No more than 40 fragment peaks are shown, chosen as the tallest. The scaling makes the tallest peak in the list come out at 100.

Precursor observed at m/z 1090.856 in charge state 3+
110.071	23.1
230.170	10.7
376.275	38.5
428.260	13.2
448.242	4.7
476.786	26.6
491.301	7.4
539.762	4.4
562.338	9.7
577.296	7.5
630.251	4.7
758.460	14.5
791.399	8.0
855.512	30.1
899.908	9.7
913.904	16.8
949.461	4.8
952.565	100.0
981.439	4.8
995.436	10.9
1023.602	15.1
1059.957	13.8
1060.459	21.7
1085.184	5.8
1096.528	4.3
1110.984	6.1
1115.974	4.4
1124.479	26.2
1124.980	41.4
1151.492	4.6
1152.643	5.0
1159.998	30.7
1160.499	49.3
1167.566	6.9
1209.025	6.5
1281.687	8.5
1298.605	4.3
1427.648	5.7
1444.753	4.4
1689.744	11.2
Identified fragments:
| m/z | ion |
|---|---|
| 376.275 | y1 +K[+229.1629] |
| 491.301 | y2 +D |
| 562.338 | y3 +A |
| 758.460 | y5 +PV |
| 855.512 | y6 +P |
| 428.260 | y6(2+) |
| 952.565 | y7 +P |
| 476.786 | y7(2+) |
| 1023.602 | y8 +A |
| 1152.643 | y9 +E |
| 1281.687 | y10 +E |
| 1444.753 | y11 +Y |
| 448.242 | b2 +[+229.1629]-SM |
| 949.461 | b8 |
| 1096.528 | b9 +F |
| 1167.566 | b10 +A |
| 1298.605 | b11 +M |
| 1427.648 | b12 +E |
| 1689.744 | b14 +FD |
| 913.904 | b15(2+) +H |
| 995.436 | b16(2+) +Y |
| 1059.957 | b17(2+) +E |
| 1124.479 | b18(2+) +E |
| 1159.998 | b19(2+) +A |
| 1115.974 | b18-NH3(2+) |
| 1151.492 | b19-NH3(2+) |
| 1085.184 | precursor-NH3(3+) |
| 577.296 | int(PPPVAD) |
| 110.071 | imm(H) |
| 230.170 | intact tag |
| 1060.459 | b17(2+) iso1 |
| 1124.980 | b18(2+) iso1 |
| 1160.499 | b19(2+) iso1 |
Best match: [+229.1629]-SMTGGQGTFAMEFDHYEEAPPPVADK[+229.1629] [firm]
Mods: a TMT 6/10/11-plex tag on the N-terminus and a TMT 6/10/11-plex tag on K26
Molecular formula: C139[13C]8H218N32[15N]2O46S2
Theoretical neutral mass: 3269.5415 Da
Explained intensity: 93%
Cleavages seen: 17 of 25
Species: Oceanidesulfovibrio marinus
Residues the ladder does not order: S1-M2, T3-T8, F13-D14, P22-V23

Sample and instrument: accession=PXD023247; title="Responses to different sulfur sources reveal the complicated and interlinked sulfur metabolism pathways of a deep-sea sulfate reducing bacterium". The specimen is from Oceanidesulfovibrio marinus. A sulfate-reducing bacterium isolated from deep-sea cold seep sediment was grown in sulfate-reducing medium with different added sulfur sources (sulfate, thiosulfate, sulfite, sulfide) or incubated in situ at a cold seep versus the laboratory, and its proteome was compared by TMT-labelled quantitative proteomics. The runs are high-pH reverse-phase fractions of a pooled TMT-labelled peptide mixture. The sample: run type: fraction series; strain: CS1; material: cells. enzyme=trypsin. Fragmentation by HCD; spectra measured on Q Exactive Plus.